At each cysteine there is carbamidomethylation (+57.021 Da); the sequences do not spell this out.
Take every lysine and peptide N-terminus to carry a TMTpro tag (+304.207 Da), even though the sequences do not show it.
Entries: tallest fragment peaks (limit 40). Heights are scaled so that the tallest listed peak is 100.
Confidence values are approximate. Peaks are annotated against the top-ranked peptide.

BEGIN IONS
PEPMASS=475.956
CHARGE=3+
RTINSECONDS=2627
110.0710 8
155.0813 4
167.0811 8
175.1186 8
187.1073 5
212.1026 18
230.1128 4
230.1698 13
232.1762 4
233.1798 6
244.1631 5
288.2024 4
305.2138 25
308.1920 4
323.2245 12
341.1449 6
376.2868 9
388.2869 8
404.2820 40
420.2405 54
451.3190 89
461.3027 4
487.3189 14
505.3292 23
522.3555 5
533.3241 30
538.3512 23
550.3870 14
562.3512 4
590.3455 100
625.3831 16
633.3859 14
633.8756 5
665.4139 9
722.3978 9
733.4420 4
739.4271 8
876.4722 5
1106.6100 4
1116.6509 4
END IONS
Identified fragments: y(1) +K (451.32) | y(2) +V (550.39) | y(3) +D (665.41) | b(1) +V (404.28) | b(2) +T (505.33) | b(3) +Q (633.39) | b(5) +QD (876.47) | b(2)-H2O (487.32) | a(1) (376.29) | intact tag (305.21)
Plausible peptides: {"VTQQDVK": "99%"}
Formula: C50[13C]14H110N12[15N]4O19
Theoretical neutral mass: 1424.8484 Da
Matched intensity: 38%
Bonds covered: 6 of 6
Protein match: Radixin (RDX, P35241)

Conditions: Organism: Homo sapiens. Proteins were digested with trypsin. Setup: Orbitrap Exploris 480, HCD.